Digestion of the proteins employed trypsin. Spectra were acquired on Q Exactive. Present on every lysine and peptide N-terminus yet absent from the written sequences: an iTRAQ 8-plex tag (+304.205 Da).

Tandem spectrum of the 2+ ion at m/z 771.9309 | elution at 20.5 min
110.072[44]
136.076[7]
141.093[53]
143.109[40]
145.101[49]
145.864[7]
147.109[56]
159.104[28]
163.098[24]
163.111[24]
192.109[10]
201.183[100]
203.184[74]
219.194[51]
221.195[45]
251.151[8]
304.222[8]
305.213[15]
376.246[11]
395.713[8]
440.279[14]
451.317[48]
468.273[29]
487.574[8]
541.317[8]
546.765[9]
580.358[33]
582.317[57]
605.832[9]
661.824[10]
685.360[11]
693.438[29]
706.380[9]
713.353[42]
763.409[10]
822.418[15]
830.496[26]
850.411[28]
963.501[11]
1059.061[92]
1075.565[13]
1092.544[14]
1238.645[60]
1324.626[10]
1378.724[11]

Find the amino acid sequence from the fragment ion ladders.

The precursor is at m/z 771.9309, its charge is 2+, and its neutral mass is 1541.847 Da.

y ions read from the C-terminal end; the starting point is water plus a proton (19.018):
y1 451.317: +432.299 = K(+304.21)
y2 580.358: +129.041 = E
y3 693.438: +113.080 = L/I
y4 830.496: +137.058 = H
y6 1075.565: +245.069 = a gap consistent with M + N
Step from the final y ion to the whole peptide (MH+): 467.29 = Y with the terminal +304.21

From the N-terminus, the b series, with one proton (1.007) as its origin:
b1 468.273: +467.266 = Y with the terminal +304.21
b2 582.317: +114.044 = N
b3 713.353: +131.036 = M
b4 850.411: +137.058 = H
b5 963.501: +113.090 = L/I
b6 1092.544: +129.043 = E
Delta (MH+ - H2O - last b): 432.30 = K(+304.21)

The peptide assignment is YNMHLEK, for which the calculated mass is 1541.849 Da. These steps cannot tell L from I.

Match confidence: 99%
Ion assignments: 110.072 [immonium H]; 136.076 [immonium Y]; 305.213 [cleaved tag]; 440.279 [a1]; 451.317 [y1]; 468.273 [b1]; 546.765 [b6++]; 580.358 [y2]; 582.317 [b2]; 685.360 [a3]; 693.438 [y3]; 713.353 [b3]; 763.409 [prec-NH3++]; 822.418 [a4]; 830.496 [y4]; 850.411 [b4]; 963.501 [b5]; 1075.565 [y6]; 1092.544 [b6]